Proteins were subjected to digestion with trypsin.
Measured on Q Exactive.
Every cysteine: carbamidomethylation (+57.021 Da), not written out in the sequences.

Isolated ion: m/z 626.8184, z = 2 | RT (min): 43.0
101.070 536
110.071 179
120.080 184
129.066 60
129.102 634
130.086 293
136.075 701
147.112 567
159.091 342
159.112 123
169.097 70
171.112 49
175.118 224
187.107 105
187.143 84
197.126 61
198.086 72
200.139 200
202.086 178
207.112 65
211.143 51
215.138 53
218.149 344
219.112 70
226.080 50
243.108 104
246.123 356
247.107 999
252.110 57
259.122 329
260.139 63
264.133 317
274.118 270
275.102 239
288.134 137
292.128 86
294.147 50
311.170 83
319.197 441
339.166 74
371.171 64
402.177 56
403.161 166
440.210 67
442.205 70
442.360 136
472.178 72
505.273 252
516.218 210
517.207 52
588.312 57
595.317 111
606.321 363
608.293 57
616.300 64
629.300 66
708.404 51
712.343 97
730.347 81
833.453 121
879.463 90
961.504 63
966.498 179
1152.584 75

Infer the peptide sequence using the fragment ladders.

Precursor m/z 626.8184 at 2+ works out to 1251.622 Da neutral mass.

y ions read from the C-terminal end; the starting point is water plus a proton (19.018):
y1 147.112: +128.094 = K
y2 218.149: +71.037 = A
y3 319.197: +101.048 = T
y4 505.273: +186.076 = W
y5 606.321: +101.048 = T
y7 833.453: +227.132 = possibly A + R, or L/I + N, or Q + V
y8 961.504: +128.051 = Q
From the end of the y ladder to the whole peptide (MH+): 291.13 = possibly Q + Y

That gives [gap 291.13]Q[gap 227.132]TWTAK; these steps do not settle the rest.

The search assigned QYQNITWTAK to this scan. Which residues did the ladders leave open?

QY accounts for the 291.13 gap (calc. 291.122).
NI accounts for the 227.132 gap (calc. 227.127).
Peptide mass: 1251.625 Da (calculated).

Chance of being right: 0.99
Annotated peaks: 147.112 y1, 218.149 y2, 319.197 y3, 505.273 y4, 606.321 y5, 833.453 y7, 961.504 y8, 292.128 b2, 129.102 y1-H2O, 130.086 y1-NH3, 200.139 y2-H2O, 588.312 y5-H2O, 274.118 b2-H2O, 275.102 b2-NH3, 402.177 b3-H2O, 403.161 b3-NH3, 516.218 b4-H2O, 517.207 b4-NH3, 629.300 b5-H2O, 730.347 b6-H2O, 101.070 a1, 264.133 a2, 187.143 internal IT-CO, 197.126 internal IT-H2O, 215.138 internal IT, 243.108 internal QN, 260.139 internal TW-CO, 288.134 internal TW, 136.075 Y immonium, 159.091 W immonium
Likely also present: VSVSGNIYTGVR/2 at m/z 626.34, with 175.118 y1, 187.107 b2, 595.317 y5, 708.404 y6, 879.463 y8, 966.498 y9